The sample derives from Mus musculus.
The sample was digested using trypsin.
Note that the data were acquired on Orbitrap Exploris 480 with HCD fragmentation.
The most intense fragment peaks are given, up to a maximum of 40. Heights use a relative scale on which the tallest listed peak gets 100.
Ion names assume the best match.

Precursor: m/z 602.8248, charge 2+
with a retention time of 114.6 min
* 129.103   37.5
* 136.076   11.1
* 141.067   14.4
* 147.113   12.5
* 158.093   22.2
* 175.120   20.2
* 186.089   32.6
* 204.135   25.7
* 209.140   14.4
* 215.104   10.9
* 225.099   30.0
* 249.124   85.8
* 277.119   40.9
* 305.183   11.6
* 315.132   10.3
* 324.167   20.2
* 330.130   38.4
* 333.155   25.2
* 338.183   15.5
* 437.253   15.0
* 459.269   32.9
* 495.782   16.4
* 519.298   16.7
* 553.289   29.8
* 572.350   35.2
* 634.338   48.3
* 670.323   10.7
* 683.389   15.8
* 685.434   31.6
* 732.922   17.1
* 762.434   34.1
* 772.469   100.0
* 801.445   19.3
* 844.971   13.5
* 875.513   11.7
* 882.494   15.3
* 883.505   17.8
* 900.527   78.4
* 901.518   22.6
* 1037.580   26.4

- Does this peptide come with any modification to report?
  No modifications to list.

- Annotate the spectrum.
  y1 +K 147.113, y2 +G 204.135, y3 +T 305.183, y6 +SEL 634.338, y7 +K 762.434, y8 +L 875.513, y9++ +D 495.782, y10++ +D 553.289, b2 +VD 215.104, b3 +D 330.130, y1-H2O 129.103

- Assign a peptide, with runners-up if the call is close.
  VDDLKSELTGK 99%